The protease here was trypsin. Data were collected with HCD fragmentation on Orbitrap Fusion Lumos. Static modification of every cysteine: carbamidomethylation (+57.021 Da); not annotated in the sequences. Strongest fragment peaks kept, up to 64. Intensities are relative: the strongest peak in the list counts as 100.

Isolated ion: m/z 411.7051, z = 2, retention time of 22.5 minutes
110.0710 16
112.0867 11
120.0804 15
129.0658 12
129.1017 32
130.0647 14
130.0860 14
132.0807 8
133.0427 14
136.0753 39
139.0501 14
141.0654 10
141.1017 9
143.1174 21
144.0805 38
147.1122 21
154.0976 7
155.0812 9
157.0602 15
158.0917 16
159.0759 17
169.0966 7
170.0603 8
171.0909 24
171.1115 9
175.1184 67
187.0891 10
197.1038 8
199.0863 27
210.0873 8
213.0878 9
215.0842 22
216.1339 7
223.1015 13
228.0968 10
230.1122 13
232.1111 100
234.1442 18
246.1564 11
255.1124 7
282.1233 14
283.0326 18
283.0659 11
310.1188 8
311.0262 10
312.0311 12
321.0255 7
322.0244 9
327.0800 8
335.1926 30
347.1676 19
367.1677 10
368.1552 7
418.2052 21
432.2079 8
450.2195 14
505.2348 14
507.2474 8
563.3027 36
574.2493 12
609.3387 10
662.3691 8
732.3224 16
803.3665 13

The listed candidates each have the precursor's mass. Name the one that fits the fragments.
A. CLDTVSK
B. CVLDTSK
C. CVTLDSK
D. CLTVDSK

Answer: B, CVLDTSK. For the b and y ions, the match counts are 3 for A, 6 for B, 4 for C and 3 for D.

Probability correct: 0.99
Fragment matches: 147.1122 y1; 234.1442 y2; 335.1926 y3; 450.2195 y4; 563.3027 y5; 662.3691 y6; 129.1017 y1-18; 130.0860 y1-17; 216.1339 y2-18; 432.2079 y4-18; 133.0427 a1; 232.1111 a2